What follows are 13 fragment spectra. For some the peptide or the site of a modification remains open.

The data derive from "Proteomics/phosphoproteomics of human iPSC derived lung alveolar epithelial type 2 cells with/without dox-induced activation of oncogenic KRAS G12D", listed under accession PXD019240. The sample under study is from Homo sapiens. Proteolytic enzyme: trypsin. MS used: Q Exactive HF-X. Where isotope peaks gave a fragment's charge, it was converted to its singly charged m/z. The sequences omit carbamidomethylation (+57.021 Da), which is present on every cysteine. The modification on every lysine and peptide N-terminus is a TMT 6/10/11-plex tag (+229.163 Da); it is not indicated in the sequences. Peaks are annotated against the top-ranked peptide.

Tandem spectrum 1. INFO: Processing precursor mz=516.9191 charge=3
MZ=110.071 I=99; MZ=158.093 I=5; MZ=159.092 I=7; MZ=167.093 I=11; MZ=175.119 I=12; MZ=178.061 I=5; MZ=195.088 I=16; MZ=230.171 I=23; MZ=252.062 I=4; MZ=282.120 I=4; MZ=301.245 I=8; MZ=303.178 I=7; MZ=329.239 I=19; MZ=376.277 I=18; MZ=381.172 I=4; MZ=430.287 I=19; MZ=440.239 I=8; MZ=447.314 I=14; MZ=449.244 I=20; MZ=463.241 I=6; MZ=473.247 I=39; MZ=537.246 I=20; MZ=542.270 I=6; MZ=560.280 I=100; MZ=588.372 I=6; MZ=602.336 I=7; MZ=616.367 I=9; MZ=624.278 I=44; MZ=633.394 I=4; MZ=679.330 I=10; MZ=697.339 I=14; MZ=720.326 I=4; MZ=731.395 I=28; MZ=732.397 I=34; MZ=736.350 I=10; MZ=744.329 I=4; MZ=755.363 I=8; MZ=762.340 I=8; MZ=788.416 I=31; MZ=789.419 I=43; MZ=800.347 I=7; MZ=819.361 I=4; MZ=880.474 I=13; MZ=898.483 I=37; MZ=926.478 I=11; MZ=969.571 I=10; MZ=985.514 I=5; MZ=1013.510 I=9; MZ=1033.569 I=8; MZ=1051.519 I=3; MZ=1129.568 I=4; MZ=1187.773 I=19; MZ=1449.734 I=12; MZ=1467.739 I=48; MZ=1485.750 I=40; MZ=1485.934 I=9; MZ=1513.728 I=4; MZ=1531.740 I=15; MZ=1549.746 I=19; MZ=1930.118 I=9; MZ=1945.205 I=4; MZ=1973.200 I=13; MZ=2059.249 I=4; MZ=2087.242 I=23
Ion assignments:
110.071 → imm. H
158.093 → y1-NH3
159.092 → imm. W
175.119 → y1
230.171 → cleaved tag
282.120 → internal-GHS
301.245 → a1
329.239 → b1
381.172 → y7(2+)
430.287 → b2
463.241 → b6(2+)
473.247 → y5-CH4SO
537.246 → y5
560.280 → y6-CH4SO
588.372 → a3
616.367 → b3
624.278 → y6
697.339 → y7-CH4SO
731.395 → b4
788.416 → b5
800.347 → y8-H2O
1051.519 → b8-H2O
Putative peptide: VTWDGHSGSM(+15.99)AR [99%]
Error: +0.1 ppm | Matched intensity: 48% | Backbone bonds with an ion: 8 of 11 | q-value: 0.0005

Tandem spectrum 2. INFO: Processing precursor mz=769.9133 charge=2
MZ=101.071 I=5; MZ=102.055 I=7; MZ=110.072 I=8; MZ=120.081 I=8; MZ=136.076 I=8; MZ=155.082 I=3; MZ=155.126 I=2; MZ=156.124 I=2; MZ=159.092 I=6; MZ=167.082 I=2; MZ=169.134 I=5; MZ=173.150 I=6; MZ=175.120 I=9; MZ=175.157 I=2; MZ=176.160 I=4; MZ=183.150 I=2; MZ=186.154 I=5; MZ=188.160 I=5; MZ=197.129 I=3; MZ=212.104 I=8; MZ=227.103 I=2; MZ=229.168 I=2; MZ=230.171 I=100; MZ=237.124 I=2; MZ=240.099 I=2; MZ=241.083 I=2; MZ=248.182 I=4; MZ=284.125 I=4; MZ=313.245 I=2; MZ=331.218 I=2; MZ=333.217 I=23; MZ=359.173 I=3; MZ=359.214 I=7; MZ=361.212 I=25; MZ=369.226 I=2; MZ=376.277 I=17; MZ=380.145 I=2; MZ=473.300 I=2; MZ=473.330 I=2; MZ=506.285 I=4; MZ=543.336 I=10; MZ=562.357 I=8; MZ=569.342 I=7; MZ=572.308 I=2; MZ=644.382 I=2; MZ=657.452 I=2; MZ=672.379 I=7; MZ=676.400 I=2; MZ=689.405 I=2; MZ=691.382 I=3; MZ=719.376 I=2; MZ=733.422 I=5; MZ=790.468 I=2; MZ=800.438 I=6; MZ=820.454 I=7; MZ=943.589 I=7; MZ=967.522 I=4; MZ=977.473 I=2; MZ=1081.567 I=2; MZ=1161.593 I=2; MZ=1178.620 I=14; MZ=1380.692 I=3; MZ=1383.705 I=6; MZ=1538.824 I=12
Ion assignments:
120.081 → imm. F
159.092 → imm. W
230.171 → cleaved tag
333.217 → a1
359.173 → internal-PNF
361.212 → b1
376.277 → y1
562.357 → y2
572.308 → b3
676.400 → y3
691.382 → a4
719.376 → b4
733.422 → y4
820.454 → y5
967.522 → y6
977.473 → b7
1081.567 → y7
1161.593 → y8-NH3
1178.620 → y8
1538.824 → parent
Putative peptide: MPNFSGNWK [99%]
Error: +0.2 ppm | Matched intensity: 58% | Backbone bonds with an ion: 8 of 8 | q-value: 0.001

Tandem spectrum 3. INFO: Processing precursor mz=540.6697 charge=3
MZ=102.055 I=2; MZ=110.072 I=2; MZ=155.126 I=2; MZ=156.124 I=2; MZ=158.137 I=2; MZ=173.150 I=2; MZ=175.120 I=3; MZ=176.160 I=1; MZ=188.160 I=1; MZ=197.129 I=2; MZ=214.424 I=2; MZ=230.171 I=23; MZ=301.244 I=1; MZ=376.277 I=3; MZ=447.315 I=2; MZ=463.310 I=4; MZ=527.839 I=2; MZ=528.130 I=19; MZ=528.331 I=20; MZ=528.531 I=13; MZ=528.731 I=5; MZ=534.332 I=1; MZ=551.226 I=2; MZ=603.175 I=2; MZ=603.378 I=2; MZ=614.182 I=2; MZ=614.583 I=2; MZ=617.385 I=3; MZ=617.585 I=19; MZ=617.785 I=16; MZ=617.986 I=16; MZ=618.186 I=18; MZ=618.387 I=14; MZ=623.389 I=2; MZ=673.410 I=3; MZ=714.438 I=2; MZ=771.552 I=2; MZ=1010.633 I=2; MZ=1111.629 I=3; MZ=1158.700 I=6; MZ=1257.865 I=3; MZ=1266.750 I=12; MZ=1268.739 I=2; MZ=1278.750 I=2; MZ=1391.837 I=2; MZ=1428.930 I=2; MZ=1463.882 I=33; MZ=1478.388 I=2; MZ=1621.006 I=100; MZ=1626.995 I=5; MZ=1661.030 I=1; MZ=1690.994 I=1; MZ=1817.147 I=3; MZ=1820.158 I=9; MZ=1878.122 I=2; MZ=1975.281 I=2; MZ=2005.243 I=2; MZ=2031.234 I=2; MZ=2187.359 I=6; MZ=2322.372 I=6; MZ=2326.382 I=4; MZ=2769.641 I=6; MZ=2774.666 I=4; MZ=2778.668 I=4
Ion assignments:
102.055 → imm. E
230.171 → cleaved tag
376.277 → y1
463.310 → y2
771.552 → b3
Putative peptide: LKAAEADSK [90%]
Error: +0.6 ppm | Matched intensity: 8% | Backbone bonds with an ion: 3 of 8 | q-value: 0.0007

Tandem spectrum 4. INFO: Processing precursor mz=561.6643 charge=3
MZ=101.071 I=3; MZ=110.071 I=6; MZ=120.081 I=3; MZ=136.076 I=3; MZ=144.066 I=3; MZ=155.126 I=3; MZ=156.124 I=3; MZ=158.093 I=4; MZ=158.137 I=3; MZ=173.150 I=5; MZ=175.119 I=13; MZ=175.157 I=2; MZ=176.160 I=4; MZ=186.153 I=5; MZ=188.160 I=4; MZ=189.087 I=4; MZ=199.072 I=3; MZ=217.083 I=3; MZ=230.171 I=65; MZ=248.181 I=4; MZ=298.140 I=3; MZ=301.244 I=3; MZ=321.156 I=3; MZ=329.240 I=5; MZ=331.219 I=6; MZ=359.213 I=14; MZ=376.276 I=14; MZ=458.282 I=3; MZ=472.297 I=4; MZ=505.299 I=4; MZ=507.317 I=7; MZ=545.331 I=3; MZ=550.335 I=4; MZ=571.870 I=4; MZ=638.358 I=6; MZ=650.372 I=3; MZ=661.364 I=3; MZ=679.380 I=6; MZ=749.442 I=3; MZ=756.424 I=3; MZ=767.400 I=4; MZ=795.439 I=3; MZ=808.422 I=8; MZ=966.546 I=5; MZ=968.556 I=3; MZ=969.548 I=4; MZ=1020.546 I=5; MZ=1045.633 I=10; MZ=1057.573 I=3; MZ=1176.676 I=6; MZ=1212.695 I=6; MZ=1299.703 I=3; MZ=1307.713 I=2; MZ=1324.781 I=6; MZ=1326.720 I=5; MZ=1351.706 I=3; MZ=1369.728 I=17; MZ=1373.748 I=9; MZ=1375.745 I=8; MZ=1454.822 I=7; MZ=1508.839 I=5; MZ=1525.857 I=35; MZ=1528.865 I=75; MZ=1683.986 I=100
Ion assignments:
230.171 → cleaved tag
331.219 → a1
359.213 → b1
376.276 → y1
472.297 → b2
507.317 → y2
638.358 → y3
767.400 → y4
1045.633 → b5
1176.676 → b6
1307.713 → b7
1324.781 → y7
Putative peptide: ELSKEMMK [90%]
Error: -0.3 ppm | Matched intensity: 25% | Backbone bonds with an ion: 6 of 7 | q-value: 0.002

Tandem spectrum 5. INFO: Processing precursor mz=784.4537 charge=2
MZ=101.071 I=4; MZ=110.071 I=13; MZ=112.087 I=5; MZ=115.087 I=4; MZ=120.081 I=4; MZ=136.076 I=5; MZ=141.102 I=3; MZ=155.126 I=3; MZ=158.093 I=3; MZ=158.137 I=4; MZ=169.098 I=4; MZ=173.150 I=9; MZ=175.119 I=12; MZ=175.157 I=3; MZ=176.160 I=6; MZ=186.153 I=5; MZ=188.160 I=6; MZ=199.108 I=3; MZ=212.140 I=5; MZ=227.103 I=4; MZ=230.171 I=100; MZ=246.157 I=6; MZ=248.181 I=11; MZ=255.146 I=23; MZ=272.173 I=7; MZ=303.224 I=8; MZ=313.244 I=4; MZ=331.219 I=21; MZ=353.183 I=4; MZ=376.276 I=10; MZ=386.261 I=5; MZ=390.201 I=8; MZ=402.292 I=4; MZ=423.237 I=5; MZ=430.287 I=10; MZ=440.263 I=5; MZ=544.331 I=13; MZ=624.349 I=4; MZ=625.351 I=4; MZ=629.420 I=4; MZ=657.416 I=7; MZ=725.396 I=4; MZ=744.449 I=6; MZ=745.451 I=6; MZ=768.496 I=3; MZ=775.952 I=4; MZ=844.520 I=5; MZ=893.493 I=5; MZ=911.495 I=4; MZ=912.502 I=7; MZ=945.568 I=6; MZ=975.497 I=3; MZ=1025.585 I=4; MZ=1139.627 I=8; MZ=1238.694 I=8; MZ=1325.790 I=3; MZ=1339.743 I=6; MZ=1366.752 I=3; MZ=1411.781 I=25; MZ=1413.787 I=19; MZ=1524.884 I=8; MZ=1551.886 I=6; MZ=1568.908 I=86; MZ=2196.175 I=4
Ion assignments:
112.087 → imm. R-NH3
158.093 → y1-NH3
175.119 → y1
230.171 → cleaved tag
255.146 → y2-NH3
272.173 → y2
303.224 → a1
331.219 → b1
353.183 → internal-PSPA
402.292 → a2
423.237 → y4-NH3
430.287 → b2
440.263 → y4
544.331 → b3
624.349 → y6
629.420 → a4
657.416 → b4
725.396 → y7
744.449 → b5
893.493 → y9-H2O
911.495 → y9
Putative peptide: TVNLSVTPSPAPR [99%]
Error: -0.3 ppm | Matched intensity: 42% | Backbone bonds with an ion: 10 of 12 | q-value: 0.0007

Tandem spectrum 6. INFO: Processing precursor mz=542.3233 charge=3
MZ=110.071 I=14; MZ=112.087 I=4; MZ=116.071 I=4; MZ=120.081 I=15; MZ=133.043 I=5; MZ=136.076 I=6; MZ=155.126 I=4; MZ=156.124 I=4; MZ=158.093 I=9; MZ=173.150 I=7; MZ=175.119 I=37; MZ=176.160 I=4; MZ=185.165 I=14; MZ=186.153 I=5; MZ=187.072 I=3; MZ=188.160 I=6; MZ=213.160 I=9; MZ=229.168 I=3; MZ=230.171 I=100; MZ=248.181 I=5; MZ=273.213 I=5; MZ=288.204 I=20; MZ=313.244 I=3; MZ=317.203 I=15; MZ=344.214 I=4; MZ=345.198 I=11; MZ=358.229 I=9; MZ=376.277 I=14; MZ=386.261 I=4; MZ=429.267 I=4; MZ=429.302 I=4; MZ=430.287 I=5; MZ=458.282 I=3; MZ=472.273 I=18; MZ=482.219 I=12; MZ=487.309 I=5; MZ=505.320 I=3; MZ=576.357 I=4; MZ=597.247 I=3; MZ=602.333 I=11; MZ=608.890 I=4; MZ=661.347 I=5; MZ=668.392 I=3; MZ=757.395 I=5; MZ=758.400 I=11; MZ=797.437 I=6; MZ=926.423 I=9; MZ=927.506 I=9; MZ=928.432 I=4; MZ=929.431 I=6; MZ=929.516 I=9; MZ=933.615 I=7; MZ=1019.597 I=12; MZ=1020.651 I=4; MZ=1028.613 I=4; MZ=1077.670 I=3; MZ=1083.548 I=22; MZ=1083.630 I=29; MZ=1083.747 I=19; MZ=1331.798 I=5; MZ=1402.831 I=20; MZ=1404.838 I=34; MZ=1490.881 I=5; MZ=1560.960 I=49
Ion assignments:
230.171 → cleaved tag
317.203 → a1
345.198 → b1
376.277 → y1
430.287 → a2
458.282 → b2
487.309 → y2-H2O
505.320 → y2
576.357 → y3
933.615 → y4
1020.651 → y5
Putative peptide: DLM(+15.99)SKAEK [90%]
Error: +0.4 ppm | Matched intensity: 25% | Backbone bonds with an ion: 7 of 7 | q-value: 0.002

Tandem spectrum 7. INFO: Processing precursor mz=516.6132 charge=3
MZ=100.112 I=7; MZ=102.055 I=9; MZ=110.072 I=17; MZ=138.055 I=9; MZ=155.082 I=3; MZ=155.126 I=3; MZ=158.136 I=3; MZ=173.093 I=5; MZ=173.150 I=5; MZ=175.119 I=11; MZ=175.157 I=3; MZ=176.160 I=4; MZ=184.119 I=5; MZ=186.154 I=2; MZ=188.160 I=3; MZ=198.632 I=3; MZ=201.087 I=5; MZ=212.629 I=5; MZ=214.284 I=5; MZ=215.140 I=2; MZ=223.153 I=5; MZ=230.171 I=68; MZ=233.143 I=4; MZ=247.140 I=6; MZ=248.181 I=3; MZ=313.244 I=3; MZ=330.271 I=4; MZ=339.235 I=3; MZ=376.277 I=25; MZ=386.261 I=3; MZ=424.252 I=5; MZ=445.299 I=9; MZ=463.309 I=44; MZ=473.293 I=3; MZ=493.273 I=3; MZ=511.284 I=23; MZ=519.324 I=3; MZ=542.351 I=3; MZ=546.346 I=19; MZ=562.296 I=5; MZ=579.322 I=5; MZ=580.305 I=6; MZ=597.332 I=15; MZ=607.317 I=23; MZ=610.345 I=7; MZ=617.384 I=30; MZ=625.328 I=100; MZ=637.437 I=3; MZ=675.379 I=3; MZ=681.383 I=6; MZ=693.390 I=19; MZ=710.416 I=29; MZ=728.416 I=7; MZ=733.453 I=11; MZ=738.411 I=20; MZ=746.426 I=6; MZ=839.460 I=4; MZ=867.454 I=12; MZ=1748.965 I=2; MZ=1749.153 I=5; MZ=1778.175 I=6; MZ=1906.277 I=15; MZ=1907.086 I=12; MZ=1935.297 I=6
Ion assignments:
102.055 → imm. E
110.072 → imm. H
173.093 → internal-EA-CO
184.119 → b1(2+)
201.087 → internal-EA
212.629 → b2(2+)
223.153 → y2-H2O(2+)
230.171 → cleaved tag
247.140 → b3-H2O(2+)
339.235 → a1
376.277 → y1
424.252 → b2
445.299 → y2-H2O
463.309 → y2
493.273 → b3-H2O
511.284 → b3
546.346 → y3-CH4SO
597.332 → a4
607.317 → b4-H2O
610.345 → y3
617.384 → y4-CH4SO
625.328 → b4
681.383 → y4
710.416 → a5
738.411 → b5
746.426 → y5-CH4SO
839.460 → a6
867.454 → b6
Putative peptide: HGSNIEAM(+15.99)SK [99%]
Error: -0.1 ppm | Matched intensity: 72% | Backbone bonds with an ion: 9 of 9 | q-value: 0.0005

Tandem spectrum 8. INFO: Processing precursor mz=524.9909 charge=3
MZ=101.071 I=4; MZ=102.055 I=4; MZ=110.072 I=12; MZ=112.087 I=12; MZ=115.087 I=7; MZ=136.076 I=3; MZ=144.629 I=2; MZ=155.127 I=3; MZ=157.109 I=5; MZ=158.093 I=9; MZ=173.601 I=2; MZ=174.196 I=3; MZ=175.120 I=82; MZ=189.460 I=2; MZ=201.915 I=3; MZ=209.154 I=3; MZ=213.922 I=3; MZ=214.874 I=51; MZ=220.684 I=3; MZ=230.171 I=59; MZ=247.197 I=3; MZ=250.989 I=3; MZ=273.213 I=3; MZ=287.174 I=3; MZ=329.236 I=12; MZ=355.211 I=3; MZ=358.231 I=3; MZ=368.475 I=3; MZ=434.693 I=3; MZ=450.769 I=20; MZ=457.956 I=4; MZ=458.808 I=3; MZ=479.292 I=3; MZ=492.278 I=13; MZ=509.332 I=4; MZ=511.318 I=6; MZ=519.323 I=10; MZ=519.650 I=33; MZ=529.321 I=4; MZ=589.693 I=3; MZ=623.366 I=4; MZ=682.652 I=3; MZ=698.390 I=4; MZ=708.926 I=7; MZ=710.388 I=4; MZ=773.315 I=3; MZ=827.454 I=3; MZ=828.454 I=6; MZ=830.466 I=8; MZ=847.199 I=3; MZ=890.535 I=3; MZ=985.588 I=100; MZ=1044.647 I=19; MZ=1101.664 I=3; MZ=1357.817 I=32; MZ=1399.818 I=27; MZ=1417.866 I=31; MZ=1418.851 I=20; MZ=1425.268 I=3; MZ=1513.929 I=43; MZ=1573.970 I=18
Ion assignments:
101.071 → imm. Q
102.055 → imm. E
112.087 → imm. R-NH3
157.109 → y1-H2O
158.093 → y1-NH3
175.120 → y1
230.171 → cleaved tag
329.236 → b1
511.318 → y4-H2O
519.323 → parent-NH3(3+)
529.321 → y4
1044.647 → b5
Putative peptide: VTKQEPTRR [90%]
Error: -0.3 ppm | Matched intensity: 30% | Backbone bonds with an ion: 3 of 8 | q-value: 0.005

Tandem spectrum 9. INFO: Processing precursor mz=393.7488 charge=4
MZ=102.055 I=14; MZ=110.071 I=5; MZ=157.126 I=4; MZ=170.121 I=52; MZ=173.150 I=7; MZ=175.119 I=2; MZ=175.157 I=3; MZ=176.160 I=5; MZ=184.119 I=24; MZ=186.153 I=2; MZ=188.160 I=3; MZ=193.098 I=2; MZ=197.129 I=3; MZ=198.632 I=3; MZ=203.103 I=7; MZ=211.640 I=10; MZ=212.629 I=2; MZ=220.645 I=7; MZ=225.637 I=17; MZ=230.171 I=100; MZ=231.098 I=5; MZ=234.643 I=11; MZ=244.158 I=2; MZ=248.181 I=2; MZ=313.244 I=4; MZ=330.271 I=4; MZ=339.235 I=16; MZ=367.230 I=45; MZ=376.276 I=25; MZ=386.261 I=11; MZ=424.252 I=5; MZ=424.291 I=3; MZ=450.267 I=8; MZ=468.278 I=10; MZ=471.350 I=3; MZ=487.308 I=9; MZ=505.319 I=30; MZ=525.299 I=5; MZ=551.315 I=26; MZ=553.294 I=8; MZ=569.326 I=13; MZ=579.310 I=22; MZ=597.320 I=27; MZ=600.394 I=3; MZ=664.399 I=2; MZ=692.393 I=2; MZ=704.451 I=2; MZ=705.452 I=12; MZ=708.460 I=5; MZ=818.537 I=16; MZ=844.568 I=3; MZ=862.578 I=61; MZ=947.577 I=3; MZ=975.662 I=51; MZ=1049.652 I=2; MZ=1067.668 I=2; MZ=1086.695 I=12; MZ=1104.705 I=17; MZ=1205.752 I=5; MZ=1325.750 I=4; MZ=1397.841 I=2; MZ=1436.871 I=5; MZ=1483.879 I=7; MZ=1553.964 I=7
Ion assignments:
102.055 → imm. E
110.071 → imm. H
184.119 → b1(2+)
203.103 → internal-TE-CO
225.637 → b2-H2O(2+)
230.171 → cleaved tag
231.098 → internal-TE
234.643 → b2(2+)
244.158 → y2-H2O(2+)
339.235 → a1
367.230 → b1
376.276 → y1
450.267 → b2-H2O
468.278 → b2
471.350 → internal-LK
487.308 → y2-H2O
505.319 → y2
569.326 → a3
579.310 → b3-H2O
597.320 → b3
600.394 → internal-ELK
692.393 → b4-H2O
844.568 → y3-H2O
862.578 → y3
975.662 → y4
1049.652 → b5-H2O
1067.668 → b5
1086.695 → y5-H2O
1104.705 → y5
1205.752 → y6
Putative peptide: HTELKEK [99%]
Error: +0.6 ppm | Matched intensity: 70% | Backbone bonds with an ion: 6 of 6 | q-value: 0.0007

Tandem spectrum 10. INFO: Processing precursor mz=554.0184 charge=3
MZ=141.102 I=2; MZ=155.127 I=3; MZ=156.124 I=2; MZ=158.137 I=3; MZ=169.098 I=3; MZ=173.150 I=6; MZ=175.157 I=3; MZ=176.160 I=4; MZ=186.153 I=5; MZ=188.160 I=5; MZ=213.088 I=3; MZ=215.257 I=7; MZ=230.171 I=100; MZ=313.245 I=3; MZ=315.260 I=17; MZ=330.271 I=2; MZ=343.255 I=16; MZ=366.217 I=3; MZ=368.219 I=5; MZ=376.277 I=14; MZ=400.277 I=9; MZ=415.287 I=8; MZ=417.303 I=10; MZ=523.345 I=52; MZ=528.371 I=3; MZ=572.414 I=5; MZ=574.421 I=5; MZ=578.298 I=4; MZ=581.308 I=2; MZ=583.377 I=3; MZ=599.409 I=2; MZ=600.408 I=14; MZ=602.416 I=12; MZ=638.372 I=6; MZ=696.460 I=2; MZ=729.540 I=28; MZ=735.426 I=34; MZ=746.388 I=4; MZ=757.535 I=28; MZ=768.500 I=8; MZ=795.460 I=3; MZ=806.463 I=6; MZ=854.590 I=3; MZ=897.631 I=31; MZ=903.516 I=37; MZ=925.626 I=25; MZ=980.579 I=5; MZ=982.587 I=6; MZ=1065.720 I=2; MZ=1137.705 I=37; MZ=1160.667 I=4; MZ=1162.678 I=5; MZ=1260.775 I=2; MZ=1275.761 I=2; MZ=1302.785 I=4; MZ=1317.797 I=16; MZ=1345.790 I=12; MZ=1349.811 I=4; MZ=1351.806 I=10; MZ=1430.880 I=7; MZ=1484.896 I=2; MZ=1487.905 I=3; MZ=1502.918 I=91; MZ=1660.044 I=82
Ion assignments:
230.171 → cleaved tag
315.260 → a1
343.255 → b1
368.219 → y4(2+)
376.277 → y1
400.277 → b2
523.345 → y2
583.377 → internal-GKPA
638.372 → y3
729.540 → a3
735.426 → y4
757.535 → b3
806.463 → y5
854.590 → b4
897.631 → a5
903.516 → y6
925.626 → b5
1137.705 → b7
1260.775 → y7
1317.797 → y8
1660.044 → parent
Putative peptide: IGKPAPDFK [99%]
Error: +0.3 ppm | Matched intensity: 65% | Backbone bonds with an ion: 8 of 8 | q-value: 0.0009

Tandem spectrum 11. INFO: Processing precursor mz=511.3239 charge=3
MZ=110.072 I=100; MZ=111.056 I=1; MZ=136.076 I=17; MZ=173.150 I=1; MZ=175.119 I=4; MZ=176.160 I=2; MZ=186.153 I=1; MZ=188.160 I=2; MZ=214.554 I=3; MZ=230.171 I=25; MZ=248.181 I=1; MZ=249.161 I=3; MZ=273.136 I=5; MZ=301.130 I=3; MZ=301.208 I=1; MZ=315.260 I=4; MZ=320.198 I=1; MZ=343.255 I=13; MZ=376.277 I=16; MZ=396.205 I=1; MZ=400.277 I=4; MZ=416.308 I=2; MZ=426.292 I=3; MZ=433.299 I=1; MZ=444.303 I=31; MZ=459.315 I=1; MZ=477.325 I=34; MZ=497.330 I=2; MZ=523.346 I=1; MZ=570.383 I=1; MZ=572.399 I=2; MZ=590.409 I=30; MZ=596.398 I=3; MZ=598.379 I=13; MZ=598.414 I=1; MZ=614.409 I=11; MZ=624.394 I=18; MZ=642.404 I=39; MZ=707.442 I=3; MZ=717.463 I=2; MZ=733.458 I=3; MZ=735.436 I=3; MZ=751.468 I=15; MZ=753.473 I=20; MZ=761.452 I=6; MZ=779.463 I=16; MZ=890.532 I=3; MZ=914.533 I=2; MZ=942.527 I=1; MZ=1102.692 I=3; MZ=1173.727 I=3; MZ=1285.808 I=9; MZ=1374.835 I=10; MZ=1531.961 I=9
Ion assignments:
175.119 → y1
230.171 → cleaved tag
301.208 → b1
598.379 → b4-H2O
1102.692 → b6
1173.727 → b7
1531.961 → parent
Putative peptide: ATTIKEALAR [75%]; else another sequence or form [25%]

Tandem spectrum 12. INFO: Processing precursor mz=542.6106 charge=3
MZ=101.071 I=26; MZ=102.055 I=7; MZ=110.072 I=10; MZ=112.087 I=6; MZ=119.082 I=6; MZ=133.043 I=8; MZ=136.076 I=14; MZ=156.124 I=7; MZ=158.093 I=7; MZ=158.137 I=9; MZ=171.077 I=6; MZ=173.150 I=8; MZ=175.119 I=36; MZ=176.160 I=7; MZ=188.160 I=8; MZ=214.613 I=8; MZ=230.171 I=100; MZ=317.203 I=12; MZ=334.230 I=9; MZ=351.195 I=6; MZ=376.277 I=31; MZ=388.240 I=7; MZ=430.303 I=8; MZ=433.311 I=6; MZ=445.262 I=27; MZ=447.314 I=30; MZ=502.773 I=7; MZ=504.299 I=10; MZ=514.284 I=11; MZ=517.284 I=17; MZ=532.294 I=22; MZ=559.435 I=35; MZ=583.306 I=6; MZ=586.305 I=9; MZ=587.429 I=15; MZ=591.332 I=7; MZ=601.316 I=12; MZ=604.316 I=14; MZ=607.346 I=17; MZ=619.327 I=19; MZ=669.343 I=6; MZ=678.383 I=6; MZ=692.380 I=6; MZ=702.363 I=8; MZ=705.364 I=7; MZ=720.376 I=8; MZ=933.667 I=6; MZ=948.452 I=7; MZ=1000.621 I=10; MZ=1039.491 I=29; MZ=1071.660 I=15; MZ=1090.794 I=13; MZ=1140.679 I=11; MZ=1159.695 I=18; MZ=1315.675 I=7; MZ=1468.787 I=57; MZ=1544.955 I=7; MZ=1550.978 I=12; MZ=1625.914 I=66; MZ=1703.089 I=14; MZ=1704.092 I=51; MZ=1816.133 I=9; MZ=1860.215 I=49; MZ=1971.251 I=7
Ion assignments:
101.071 → imm. Q
102.055 → imm. E
133.043 → imm. C(cam)
230.171 → cleaved tag
376.277 → y1
388.240 → b2
447.314 → y2
517.284 → b3
586.305 → b4-H2O
604.316 → b4
607.346 → y3
678.383 → y4
705.364 → b5
948.452 → b7
Putative peptide: GTESTQDACAK [90%]
Error: -2.0 ppm | Matched intensity: 28% | Backbone bonds with an ion: 8 of 10 | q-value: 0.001

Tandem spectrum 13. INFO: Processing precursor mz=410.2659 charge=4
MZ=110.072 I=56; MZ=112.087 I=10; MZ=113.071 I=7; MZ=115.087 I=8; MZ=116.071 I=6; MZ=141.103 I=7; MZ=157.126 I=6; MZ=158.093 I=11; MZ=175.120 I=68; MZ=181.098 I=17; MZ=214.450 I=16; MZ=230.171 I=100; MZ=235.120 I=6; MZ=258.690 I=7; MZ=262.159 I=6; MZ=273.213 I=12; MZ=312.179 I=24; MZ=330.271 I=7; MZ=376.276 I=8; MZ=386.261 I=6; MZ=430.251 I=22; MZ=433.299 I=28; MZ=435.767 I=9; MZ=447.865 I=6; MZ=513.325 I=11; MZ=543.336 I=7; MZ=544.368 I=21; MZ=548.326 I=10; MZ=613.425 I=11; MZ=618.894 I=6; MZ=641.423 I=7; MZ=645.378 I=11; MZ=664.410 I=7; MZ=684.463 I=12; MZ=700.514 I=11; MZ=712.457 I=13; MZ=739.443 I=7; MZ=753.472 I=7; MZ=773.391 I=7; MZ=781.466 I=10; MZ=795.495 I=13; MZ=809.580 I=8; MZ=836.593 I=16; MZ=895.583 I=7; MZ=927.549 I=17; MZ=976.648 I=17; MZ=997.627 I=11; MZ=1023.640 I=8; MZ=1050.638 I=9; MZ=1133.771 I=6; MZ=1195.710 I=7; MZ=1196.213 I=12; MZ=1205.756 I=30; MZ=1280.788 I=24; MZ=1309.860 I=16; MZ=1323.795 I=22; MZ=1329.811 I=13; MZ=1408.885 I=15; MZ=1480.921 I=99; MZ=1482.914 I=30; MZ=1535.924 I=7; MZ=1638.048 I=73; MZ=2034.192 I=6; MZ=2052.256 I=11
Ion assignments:
110.072 → imm. H
112.087 → imm. R-NH3
230.171 → cleaved tag
376.276 → y1
433.299 → y2
548.326 → y3
645.378 → y4
700.514 → b2
809.580 → a3
976.648 → b4-NH3
1205.756 → b6
1638.048 → parent
Putative peptide: LKHRPDGK [99%]
Error: -0.0 ppm | Matched intensity: 33% | Backbone bonds with an ion: 5 of 7 | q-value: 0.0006